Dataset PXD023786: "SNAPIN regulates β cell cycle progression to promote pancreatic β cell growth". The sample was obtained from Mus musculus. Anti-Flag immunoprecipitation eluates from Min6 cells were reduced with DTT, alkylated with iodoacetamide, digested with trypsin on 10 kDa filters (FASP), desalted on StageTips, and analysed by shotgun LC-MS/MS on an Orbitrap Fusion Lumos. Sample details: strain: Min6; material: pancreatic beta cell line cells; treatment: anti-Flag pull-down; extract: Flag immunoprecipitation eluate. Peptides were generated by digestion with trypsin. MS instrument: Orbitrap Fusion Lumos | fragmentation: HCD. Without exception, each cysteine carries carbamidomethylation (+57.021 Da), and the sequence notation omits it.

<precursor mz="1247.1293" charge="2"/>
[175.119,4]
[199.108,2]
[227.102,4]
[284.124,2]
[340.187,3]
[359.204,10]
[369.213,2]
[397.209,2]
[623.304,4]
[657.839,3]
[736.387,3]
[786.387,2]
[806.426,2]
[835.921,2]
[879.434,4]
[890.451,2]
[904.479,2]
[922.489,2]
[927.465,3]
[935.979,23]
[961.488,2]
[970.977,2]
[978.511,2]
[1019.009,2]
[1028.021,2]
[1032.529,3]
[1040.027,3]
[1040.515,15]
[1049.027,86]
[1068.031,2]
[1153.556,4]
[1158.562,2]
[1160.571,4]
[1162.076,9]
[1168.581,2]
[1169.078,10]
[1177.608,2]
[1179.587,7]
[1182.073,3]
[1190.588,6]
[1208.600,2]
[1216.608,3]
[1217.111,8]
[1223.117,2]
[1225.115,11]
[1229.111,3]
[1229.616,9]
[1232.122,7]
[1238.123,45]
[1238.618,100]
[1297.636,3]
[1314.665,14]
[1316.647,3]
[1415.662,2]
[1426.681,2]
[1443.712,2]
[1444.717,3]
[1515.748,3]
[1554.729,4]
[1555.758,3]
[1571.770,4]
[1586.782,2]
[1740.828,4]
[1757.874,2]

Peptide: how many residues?
The peptide has 24 residues.

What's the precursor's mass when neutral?
With 1.00728 as the proton mass, (m/z − 1.00728) × 2 = 2492.244 Da.

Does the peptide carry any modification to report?
Nope.

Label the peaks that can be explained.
{"y1": 175.119, "y3": 359.204, "y7": 806.426, "y9": 978.511, "y11": 1177.608, "y12": 1314.665, "y12++": 657.839, "y13": 1443.712, "y15": 1571.770, "y15++": 786.387, "y16++": 835.921, "y17": 1757.874, "y17++": 879.434, "y18++": 935.979, "y20++": 1049.027, "y22++": 1162.076, "y23++": 1190.588, "b4": 397.209, "b6": 623.304, "b7": 736.387, "b9": 922.489, "b12": 1179.587, "b13": 1316.647, "b14": 1444.717, "b15": 1515.748, "b16": 1586.782, "b21++": 1068.031, "y8-NH3": 890.451, "y11-NH3": 1160.571, "y12-NH3": 1297.636, "y15-NH3": 1554.729, "y17-NH3": 1740.828, "y18-NH3++": 927.465, "y20-H2O++": 1040.027, "y20-NH3++": 1040.515, "y22-NH3++": 1153.556, "y23-NH3++": 1182.073, "b9-H2O": 904.479, "b11-H2O": 1032.529, "a4": 369.213, "precursor-H2O++": 1238.123, "precursor-NH3++": 1238.618, "internal PE-CO": 199.108, "internal PE": 227.102, "internal GPE": 284.124, "internal PEL": 340.187}

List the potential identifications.
LGPEPELSVGAEHQAATFSGRPSR (secure, 99%)